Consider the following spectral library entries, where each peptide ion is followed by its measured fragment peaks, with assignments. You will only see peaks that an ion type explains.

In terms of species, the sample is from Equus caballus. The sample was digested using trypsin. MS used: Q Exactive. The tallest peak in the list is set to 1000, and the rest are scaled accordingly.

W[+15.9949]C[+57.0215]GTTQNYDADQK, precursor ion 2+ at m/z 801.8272
101.071|198 imm. Q
129.102|510 y1-H2O
130.086|245 y1-NH3
133.043|111 imm. C(cam)
136.075|254 imm. Y
147.113|317 y1
159.076|101 int(GT)
159.091|39 imm. W
175.086|1000 a1
187.071|117 int(DA)
218.059|101 int(C[+57.0215]G)
230.113|122 int(TQ)
243.108|71 int(QN)
244.092|85 int(DQ)
250.118|64 int(NY-CO)
257.160|431 y2-H2O
258.144|858 y2-NH3
275.171|398 y2
278.113|125 int(NY)
279.097|85 int(YD)
301.096|69 int(C[+57.0215]GT-H2O)
315.129|38 int(ADQ)
319.106|80 int(C[+57.0215]GT)
335.116|195 a2
344.156|67 int(TQN)
345.101|365 b2-H2O
350.134|38 int(YDA)
363.111|260 b2
373.171|60 y3-NH3
390.197|221 y3
393.140|66 int(NYD)
402.122|160 b3-H2O
420.131|67 b3
444.208|47 y4-NH3
461.235|327 y4
465.159|53 int(YDAD)
503.168|142 b4-H2O
559.235|36 y5-NH3
576.261|259 y5
604.216|63 b5-H2O
732.276|97 b6-H2O
739.324|142 y6
836.340|39 y7-NH3
846.317|126 b7-H2O
853.366|163 y7
964.406|55 y8-NH3
1082.470|120 y9
1124.408|98 b9-H2O
1240.542|136 y11
1310.467|46 b11-H2O
1400.563|40 y12
Posterior probability: 0.90